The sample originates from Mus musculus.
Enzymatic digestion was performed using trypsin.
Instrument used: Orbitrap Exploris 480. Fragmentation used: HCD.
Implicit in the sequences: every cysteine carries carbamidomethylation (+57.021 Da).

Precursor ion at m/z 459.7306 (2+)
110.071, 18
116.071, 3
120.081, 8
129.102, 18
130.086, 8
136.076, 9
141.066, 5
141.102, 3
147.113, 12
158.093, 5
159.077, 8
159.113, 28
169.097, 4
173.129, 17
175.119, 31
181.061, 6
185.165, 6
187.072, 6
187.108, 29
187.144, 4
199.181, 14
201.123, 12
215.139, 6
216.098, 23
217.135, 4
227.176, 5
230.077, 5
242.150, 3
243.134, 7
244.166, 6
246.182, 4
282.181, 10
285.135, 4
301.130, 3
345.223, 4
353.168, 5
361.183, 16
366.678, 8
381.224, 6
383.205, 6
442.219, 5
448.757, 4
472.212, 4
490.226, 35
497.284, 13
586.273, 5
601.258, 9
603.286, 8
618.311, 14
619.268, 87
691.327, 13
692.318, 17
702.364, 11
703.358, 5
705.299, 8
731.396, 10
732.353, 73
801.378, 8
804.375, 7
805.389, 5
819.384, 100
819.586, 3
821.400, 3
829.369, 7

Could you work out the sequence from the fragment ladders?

Charge 2+ and m/z 459.7306 put the neutral mass of the precursor at 917.447 Da.

The y ions, taken from the C-terminus, build up from water plus a proton (19.018):
y1 175.119: +156.101 = R
y(n) 361.183: +186.064 = maybe W, or A + D, or E + G; order not shown
y(n) 490.226: +129.043 = E
y(n) 619.268: +129.042 = E
y(n) 732.353: +113.085 = L/I
y(n) 819.384: +87.031 = S
From the last y ion to the intact peptide (MH+): 99.07 = V

These steps get as far as VSLEE<gap 186.064>R, leaving the gaps open. Leu and Ile weigh the same, so both are written L.

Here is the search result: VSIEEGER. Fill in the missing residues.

186.064: GE, 186.064 by calculation
Total: 917.445 Da calculated, 917.447 Da from the precursor.

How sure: 99%
Peak annotations: y7+ (819.384), y5+ (619.268), y6+ (732.353), y4+ (490.226), y1+ (175.119), b2+ (187.108), a2+ (159.113), int SI-CO (173.129), y3+ (361.183), int SI (201.123), b3-H2O+ (282.181), y5-H2O+ (601.258), int EG-CO (159.077), y7-H2O+ (801.378), y6++ (366.678), int IE (243.134), int IE-CO (215.139), int EG (187.072), y1-NH3+ (158.093), y4-H2O+ (472.212), b2-H2O+ (169.097), y5-H2O++ (301.130)